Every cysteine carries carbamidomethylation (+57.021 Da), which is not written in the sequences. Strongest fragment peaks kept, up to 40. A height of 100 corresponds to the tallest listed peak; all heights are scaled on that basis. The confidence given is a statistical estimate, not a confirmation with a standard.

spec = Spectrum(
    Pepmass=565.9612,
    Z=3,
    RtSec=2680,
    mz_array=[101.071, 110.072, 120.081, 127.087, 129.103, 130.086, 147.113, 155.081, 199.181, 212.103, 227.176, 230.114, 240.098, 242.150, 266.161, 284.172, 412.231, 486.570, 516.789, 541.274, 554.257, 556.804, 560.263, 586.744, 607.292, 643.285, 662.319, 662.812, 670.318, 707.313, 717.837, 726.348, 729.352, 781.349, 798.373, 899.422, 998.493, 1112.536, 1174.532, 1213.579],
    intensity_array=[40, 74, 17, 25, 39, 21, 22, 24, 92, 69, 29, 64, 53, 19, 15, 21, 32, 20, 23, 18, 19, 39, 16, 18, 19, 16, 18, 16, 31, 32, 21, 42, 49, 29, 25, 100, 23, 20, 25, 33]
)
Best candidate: ILQQTNVTQEEHQK
Posterior probability: 0.95
Mods: none
Explained intensity: 67%
Protein match: Trichohyalin-like protein 1 (TCHHL1, Q5QJ38)
Protein positions: 809-822
Protein's organism: Homo sapiens
Order not fixed by the main ion series: H12-Q13
Fragment assignments:
147.113 y1
412.231 y3
541.274 y4
670.318 y5
798.373 y6
899.422 y7
998.493 y8
1112.536 y9
1213.579 y10
607.292 y10(2+)
227.176 b2
129.103 y1-18
130.086 y1-17
781.349 y6-17
662.319 y11-18(2+)
662.812 y11-17(2+)
726.348 y12-18(2+)
199.181 a2
212.103 internal QT-18
230.114 internal QT
242.150 internal LQ
101.071 imm Q
110.072 imm H

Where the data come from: Sample organism: Homo sapiens. Recorded for this sample: material: stimulated saliva; extract: LysC and trypsin digest; method: nano-LC C18 reversed phase, Q Exactive HF, top12 DDA HCD. The digesting enzyme was trypsin. Fragmentation method: HCD.